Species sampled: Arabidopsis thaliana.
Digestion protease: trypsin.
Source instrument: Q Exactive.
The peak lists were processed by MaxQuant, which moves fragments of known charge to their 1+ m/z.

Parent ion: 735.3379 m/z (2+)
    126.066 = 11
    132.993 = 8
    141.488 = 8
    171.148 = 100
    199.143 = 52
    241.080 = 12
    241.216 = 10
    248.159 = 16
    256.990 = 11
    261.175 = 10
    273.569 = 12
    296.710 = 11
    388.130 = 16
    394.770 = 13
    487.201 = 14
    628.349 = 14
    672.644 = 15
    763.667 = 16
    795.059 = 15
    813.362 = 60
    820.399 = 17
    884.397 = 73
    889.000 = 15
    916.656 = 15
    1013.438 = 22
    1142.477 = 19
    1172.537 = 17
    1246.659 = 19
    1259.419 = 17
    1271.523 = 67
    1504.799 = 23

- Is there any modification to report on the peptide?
  Yes, the peptide bears oxidation on M9.

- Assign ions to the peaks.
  {"y2 +TK": 248.16, "y7": 813.36, "y8 +A": 884.40, "y9 +E": 1013.44, "y10 +E": 1142.48, "y11 +E": 1271.52, "b2 +VV": 199.14, "y8-CH4SO": 820.40, "a2": 171.15, "EEE internal": 388.13, "VEEE internal": 487.20}

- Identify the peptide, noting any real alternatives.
  - VVEEEASTM[Oxidation]TETK (0.99)